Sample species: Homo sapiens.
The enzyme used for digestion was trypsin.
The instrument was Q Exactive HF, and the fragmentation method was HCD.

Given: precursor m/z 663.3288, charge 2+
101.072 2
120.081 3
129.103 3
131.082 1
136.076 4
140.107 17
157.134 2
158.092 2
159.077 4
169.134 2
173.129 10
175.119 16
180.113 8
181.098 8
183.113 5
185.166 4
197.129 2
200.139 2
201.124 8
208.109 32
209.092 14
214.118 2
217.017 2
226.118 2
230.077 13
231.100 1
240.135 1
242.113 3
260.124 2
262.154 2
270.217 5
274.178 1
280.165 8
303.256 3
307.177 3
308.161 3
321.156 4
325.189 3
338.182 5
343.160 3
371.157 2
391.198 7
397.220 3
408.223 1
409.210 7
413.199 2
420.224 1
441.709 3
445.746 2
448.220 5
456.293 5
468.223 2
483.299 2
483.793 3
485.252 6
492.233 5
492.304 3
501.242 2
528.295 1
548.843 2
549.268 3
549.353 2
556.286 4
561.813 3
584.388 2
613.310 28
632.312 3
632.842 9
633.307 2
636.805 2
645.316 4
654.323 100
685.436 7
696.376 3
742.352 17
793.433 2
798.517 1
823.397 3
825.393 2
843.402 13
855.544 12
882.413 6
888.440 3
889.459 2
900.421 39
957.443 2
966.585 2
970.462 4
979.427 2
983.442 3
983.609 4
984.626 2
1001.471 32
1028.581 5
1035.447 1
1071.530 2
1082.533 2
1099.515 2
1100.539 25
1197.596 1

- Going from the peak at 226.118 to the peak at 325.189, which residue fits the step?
  Between the peaks lies a gap of 99.071, matching valine (V), for which the residue mass is 99.068.

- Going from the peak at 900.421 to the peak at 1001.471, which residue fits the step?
  Gap of 101.050 observed, consistent with residue mass 101.048 for threonine (T).

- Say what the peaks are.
  y_1 +R (175.119), y_2 +Y (338.182), y_3 +F (485.252), y_4 +A (556.286), y_5 +G (613.310), y_6 +E (742.352), y_7 +T (843.402), y_8 +G (900.421), y_9 +T (1001.471), y_9++ (501.242), y_10 +V (1100.539), y_11 +P (1197.596), b_2 +QP (226.118), b_3 +V (325.189), y_1-NH3 (158.092), y_2-NH3 (321.156), y_3-NH3 (468.223), y_7-H2O (825.393), y_7-H2O++ (413.199), y_8-H2O (882.413), y_8-H2O++ (441.709), y_9-H2O++ (492.233), y_10-H2O (1082.533), b_2-H2O (208.109), b_2-NH3 (209.092), b_3-H2O (307.177), b_3-NH3 (308.161), b_4-H2O (408.223), b_4-NH3 (409.210), b_9-H2O (823.397), b_10-H2O (970.462), a_1 (101.072), precursor-H2O++ (654.323), int TG-CO (131.082), int TG (159.077), int PV-CO (169.134), int VT-CO (173.129), int VT-H2O (183.113), int PV (197.129), int VT (201.124), int TE (231.100), int TGT-H2O (242.113), int TGT (260.124), immonium F (120.081), immonium Y (136.076)

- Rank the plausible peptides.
  QPVTGTEGAFYR
ID confidence: high

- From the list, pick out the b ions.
  b2 and b3.

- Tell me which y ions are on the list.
  y1, y2, y3, y4, y5, y6, y7, y8, y9, y10 and y11.

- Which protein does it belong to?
  LIM and cysteine-rich domains protein 1 (LMCD1, Q9NZU5), residues 142 to 153.